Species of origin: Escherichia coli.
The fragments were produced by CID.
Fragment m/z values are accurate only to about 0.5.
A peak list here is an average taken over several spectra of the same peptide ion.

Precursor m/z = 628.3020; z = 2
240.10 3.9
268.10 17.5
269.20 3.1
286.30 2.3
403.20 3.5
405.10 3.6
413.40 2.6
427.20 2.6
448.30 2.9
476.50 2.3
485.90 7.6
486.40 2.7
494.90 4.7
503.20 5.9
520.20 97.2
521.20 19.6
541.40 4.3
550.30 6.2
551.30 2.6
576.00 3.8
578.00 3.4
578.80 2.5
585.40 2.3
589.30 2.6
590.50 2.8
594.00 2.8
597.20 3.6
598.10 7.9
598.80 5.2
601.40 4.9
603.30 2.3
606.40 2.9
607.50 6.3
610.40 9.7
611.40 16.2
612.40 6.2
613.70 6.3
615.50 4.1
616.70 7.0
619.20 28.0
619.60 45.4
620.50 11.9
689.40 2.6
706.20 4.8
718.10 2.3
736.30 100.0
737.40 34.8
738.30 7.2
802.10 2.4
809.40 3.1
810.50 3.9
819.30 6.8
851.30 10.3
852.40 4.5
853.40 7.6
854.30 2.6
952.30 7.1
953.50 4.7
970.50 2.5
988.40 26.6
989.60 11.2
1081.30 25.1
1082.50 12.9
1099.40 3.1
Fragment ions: 403.20 = y3 +VER; 550.30 = y4 +F; 736.30 = y5 +W; 851.30 = y6 +D; 988.40 = y7 +H; 268.10 = b2 +Q[Gln->pyro-Glu]R; 405.10 = b3 +H; 520.20 = b4 +D; 706.20 = b5 +W; 853.40 = b6 +F; 952.30 = b7 +V; 1081.30 = b8 +E; 503.20 = b4-NH3; 240.10 = a2; 619.60 = p-H2O^2+; 521.20 = b4 13C; 551.30 = y4 13C; 737.40 = y5 13C; 852.40 = y6 13C; 854.30 = b6 13C; 989.60 = y7 13C; 1082.50 = b8 13C
Peptide call: Q[Gln->pyro-Glu]RHDWFVER (99%)
Modifications: cyclisation to pyroglutamate on Q1 | Cleavages seen: 7 of 8 | Order not shown by the fragments: Q1-R2